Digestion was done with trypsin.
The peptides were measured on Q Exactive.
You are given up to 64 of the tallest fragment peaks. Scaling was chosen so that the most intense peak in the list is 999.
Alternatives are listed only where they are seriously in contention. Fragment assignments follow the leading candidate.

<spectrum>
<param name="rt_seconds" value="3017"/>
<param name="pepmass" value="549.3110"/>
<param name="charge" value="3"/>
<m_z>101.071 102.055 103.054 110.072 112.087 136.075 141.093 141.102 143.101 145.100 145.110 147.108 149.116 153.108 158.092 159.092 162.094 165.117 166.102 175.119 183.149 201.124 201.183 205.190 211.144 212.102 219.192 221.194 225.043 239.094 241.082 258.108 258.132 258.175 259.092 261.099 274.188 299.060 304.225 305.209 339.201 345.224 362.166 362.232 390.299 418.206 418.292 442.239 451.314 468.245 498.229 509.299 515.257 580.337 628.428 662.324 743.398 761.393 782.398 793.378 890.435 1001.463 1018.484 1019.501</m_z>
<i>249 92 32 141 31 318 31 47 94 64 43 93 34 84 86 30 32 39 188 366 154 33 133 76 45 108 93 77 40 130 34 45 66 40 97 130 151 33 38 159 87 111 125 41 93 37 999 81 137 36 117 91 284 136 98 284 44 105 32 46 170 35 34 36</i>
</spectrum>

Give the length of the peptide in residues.
A total of 11 residues.

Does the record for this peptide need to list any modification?
Yes. Reportable: an iTRAQ 8-plex tag on the N-terminus.

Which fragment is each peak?
175.119 y1+ | 418.206 y3+ | 515.257 y4+ | 258.132 y4++ | 662.324 y5+ | 761.393 y6+ | 890.435 y7+ | 1018.484 y8+ | 418.292 b1+ | 628.428 b3+ | 158.092 y1-NH3+ | 498.229 y4-NH3+ | 1001.463 y8-NH3+ | 390.299 a1+ | 183.149 int(PL-CO) | 211.144 int(PL) | 212.102 int(PN) | 258.108 int(QE) | 339.201 int(PLQ) | 468.245 int(PLQE) | 101.071 immonium Q | 102.055 immonium E | 112.087 immonium R-NH3

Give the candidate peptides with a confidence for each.
* (+304.21)-LPLQEVFPNER, probability 99%

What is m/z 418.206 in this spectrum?
m/z 418.206 is labelled y3+, which refers to the last 3 residues (NER), charge 1+.

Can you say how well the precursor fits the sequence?
With a calculated m/z of 549.3120, the error comes to -1.8 ppm.

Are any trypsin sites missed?
Zero.